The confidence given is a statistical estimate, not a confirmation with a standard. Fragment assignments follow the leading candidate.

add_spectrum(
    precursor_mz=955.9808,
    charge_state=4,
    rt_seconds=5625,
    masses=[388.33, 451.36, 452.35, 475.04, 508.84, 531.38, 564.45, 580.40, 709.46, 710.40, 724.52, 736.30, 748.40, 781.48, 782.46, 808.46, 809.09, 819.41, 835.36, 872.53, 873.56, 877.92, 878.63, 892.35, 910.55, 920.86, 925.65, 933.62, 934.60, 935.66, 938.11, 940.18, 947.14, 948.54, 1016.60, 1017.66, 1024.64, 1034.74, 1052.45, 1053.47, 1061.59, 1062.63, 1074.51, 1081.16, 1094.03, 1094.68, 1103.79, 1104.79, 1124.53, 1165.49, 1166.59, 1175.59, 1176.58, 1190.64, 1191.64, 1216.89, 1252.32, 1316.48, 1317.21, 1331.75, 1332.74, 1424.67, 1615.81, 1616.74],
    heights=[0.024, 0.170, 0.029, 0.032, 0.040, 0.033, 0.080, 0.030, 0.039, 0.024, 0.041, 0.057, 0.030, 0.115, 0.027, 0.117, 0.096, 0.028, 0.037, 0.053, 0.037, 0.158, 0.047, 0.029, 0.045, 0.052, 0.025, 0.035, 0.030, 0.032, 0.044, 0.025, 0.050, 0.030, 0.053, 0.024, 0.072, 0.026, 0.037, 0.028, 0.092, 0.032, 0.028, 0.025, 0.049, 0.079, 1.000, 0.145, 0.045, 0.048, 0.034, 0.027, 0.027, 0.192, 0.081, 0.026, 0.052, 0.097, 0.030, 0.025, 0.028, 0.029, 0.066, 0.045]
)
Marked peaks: 451.36 = y1; 452.35 = y1 iso1; 564.45 = y2; 724.52 = y3; 748.40 = b4; 781.48 = y4; 782.46 = y4 iso1; 808.46 = y11^2; 819.41 = b5; 877.92 = y17^3; 910.55 = y5; 948.54 = b6; 1024.64 = y12^2; 1061.59 = b7; 1062.63 = b7 iso1; 1081.16 = y13^2; 1103.79 = b14^2; 1190.64 = b8; 1191.64 = b8 iso1; 1216.89 = b16^2; 1252.32 = b17^2; 1316.48 = y17^2; 1615.81 = y11; 1616.74 = y11 iso1
Plausible peptides:
#1 [TMTpro]-EGEQAEIEPEEDLK[TMTpro]PEAC[Carbamidomethyl]FTEGC[Carbamidomethyl]IK[TMTpro], high, 99%
Formula: C146[13C]21H265N33[15N]6O57S2 | Explained intensity: 62% | Bonds covered: 15 of 24 | Neutral mass: 3819.894 Da

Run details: Organism(s): Rattus norvegicus. Recorded for this sample: material: neurointermediate lobe of pituitary; strain: Sprague Dawley; fraction: 12. Proteins were proteolysed with trypsin. These are CID spectra acquired on Orbitrap Fusion Lumos. MS2 resolution: low (0.5 m/z tolerance).